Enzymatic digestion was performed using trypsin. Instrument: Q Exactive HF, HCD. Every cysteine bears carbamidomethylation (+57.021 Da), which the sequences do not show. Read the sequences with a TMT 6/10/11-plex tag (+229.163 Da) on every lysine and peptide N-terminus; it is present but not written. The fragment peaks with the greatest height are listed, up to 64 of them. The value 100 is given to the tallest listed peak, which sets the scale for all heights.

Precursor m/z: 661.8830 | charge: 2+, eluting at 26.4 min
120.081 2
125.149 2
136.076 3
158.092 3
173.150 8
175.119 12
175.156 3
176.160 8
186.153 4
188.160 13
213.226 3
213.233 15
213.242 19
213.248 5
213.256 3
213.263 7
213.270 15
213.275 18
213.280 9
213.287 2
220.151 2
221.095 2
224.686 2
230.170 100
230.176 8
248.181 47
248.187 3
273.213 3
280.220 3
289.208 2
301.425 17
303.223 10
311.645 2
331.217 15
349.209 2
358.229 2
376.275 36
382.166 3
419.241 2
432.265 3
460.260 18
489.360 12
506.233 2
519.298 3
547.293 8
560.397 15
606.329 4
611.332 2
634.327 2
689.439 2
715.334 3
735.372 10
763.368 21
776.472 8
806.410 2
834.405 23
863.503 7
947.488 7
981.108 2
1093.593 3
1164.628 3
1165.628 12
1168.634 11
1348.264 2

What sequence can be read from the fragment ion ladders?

Precursor m/z = 661.8830, charge = 2+, neutral mass = 1321.751 Da.

y series from the C-terminal end, starting value H2O + H+ (19.018):
y1 376.275: +357.257 = K(+229.16)
y2 489.360: +113.085 = L/I
y3 560.397: +71.037 = A
y4 689.439: +129.042 = E
y5 776.472: +87.033 = S
y6 863.503: +87.031 = S
Delta mass, final y ion to intact peptide (MH+): 459.26 = a gap (could be E + T, or M + V, after taking off the terminal +229.16, in either order)

From a start of one proton (1.007), the b ions read from the N-terminal end:
b1 331.217: +330.210 = T with the terminal +229.16
b2 460.260: +129.043 = E
b3 547.293: +87.033 = S
b4 634.327: +87.034 = S
b5 763.368: +129.041 = E
b6 834.405: +71.037 = A
b7 947.488: +113.083 = L/I
Whole peptide (MH+, less water) minus the last b ion: 357.26 = K(+229.16)

The matched peptide is TESSEALK, calculated mass 1321.749 Da. These steps cannot tell L from I.

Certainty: confident, 99%
Peak labels:
y1 +K	376.275
y2 +L	489.360
y3 +A	560.397
y4 +E	689.439
y5 +S	776.472
y6 +S	863.503
b1 +T	331.217
b2 +E	460.260
b3 +S	547.293
b4 +S	634.327
b5 +E	763.368
b6 +A	834.405
b7 +L	947.488
a1	303.223
a2	432.265
a3	519.298
a4	606.329
a5	735.372
a6	806.410
cleaved tag	230.170